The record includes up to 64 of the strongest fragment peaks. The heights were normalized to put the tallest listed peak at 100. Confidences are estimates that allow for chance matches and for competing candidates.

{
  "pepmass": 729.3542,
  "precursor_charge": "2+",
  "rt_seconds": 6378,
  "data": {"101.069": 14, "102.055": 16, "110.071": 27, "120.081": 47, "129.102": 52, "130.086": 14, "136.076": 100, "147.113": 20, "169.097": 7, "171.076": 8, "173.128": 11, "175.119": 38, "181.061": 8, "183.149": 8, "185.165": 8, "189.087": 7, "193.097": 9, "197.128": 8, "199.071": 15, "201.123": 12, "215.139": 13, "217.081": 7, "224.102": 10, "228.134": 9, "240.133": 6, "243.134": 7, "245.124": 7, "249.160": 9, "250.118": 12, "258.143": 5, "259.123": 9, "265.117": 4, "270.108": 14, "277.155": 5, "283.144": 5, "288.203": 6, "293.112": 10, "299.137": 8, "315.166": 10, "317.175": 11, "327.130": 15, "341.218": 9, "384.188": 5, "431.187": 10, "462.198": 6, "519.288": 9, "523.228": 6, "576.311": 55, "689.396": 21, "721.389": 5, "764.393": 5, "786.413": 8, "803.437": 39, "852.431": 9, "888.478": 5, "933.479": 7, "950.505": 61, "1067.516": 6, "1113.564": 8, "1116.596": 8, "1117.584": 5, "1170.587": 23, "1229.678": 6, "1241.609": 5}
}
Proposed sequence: ESAGYFNLGGSLSR (confidence 99%)
Formula: C63H96N18O22
Intensity explained: 59%
Bond coverage: 9 of 13
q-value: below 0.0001
From protein: F-actin-capping protein subunit beta (A0A5K4F8V1)
Organism: Schistosoma mansoni
Neutral mass: 1456.694 Da
Order taken from the database: E1-S2, G10-S13
Ion assignments: 102.055 (a_1) | 120.081 (imm. F) | 136.076 (imm. Y) | 173.128 (int. SL-CO) | 175.119 (y_1) | 189.087 (a_2) | 199.071 (b_2-H2O) | 201.123 (int. SL) | 217.081 (b_2) | 228.134 (int. NL) | 240.133 (int. GSL-H2O) | 245.124 (y_2-NH3) | 258.143 (int. GSL) | 270.108 (b_3-H2O) | 315.166 (int. LGGS) | 327.130 (b_4-H2O) | 519.288 (y_5) | 576.311 (y_6) | 689.396 (y_7) | 786.413 (y_8-NH3) | 803.437 (y_8) | 933.479 (y_9-NH3) | 950.505 (y_9) | 1113.564 (y_10) | 1170.587 (y_11)

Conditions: Biological source: Schistosoma mansoni. Experimental condition: material: male posterior third (back end); time: adult, 45 days after mouse infection; sex: male. Cleaved with trypsin.